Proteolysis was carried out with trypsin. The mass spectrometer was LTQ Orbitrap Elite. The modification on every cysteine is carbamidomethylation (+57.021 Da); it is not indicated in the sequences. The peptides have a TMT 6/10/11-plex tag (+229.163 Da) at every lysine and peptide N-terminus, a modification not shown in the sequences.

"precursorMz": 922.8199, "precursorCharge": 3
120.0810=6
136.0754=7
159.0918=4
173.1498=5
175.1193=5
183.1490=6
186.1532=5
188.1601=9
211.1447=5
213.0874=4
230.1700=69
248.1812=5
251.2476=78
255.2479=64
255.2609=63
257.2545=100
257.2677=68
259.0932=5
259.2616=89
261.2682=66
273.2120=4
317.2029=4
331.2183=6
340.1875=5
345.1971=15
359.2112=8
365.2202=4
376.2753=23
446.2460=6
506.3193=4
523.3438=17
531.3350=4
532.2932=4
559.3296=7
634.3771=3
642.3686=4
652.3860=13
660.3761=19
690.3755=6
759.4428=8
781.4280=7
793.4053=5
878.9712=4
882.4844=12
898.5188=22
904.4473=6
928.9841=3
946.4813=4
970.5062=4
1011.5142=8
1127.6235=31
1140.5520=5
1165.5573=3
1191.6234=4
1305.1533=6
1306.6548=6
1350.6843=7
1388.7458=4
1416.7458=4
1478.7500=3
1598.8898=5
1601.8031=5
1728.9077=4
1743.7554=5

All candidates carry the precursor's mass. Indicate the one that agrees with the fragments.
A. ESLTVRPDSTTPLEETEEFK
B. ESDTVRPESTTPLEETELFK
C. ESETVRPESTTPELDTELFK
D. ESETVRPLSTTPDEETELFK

Which one? A, ESLTVRPDSTTPLEETEEFK.

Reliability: 99%
Peak identities: {"120.0810": "F immonium", "230.1700": "cleaved tag", "331.2183": "a1", "340.1875": "PLE internal", "359.2112": "b1", "376.2753": "y1", "446.2460": "b2", "506.3193": "y2-NH3", "523.3438": "y2", "531.3350": "a3", "559.3296": "b3", "634.3771": "y3-H2O", "642.3686": "b4-H2O", "652.3860": "y3", "660.3761": "b4", "759.4428": "b5", "781.4280": "y4", "882.4844": "y5", "898.5188": "b6-NH3", "1011.5142": "y6", "1127.6235": "b8", "1140.5520": "y7", "1350.6843": "y9", "1416.7458": "b11"}